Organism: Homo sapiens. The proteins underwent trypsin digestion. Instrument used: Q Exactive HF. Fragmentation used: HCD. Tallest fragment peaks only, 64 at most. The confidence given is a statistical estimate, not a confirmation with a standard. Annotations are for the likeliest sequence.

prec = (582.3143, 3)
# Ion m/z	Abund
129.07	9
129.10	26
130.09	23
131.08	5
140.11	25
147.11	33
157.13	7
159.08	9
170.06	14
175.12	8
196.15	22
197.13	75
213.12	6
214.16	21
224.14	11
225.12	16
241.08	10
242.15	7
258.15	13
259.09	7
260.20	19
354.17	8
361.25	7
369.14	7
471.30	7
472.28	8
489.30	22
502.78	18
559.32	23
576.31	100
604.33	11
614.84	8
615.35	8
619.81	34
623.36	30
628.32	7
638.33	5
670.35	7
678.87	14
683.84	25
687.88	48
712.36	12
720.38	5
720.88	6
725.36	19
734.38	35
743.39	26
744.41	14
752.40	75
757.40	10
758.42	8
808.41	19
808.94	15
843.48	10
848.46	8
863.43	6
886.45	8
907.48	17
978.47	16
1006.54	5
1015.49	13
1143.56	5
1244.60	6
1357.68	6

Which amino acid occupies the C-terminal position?
Lysine, written K.

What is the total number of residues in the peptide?
Its length is 14 residues.

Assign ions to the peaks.
576.31 [parent-H2O 3+]; 752.40 [y12 2+]; 687.88 [y11 2+]; 619.81 [b10-H2O 2+]; 147.11 [y1]; 623.36 [y10 2+]; 129.10 [y1-H2O]; 743.39 [y12-H2O 2+]; 683.84 [b11-H2O 2+]; 130.09 [y1-NH3]; 559.32 [y9 2+]; 489.30 [y4]; 214.16 [a2]; 260.20 [y2]; 502.78 [y8 2+]; 225.12 [b2-NH3]; 808.94 [y13 2+]; 678.87 [y11-H2O 2+]; 604.33 [y5]; 224.14 [b2-H2O]; 241.08 [int EE-H2O]; 614.84 [y10-NH3 2+]; 848.46 [y7]; 354.17 [b3-NH3]; 472.28 [y4-NH3]; 361.25 [y3]; 471.30 [y4-H2O]; 242.15 [b2]; 259.09 [int EE]

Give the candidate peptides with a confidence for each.
QLEEQLRIMDQTLK
Confidence: 0.99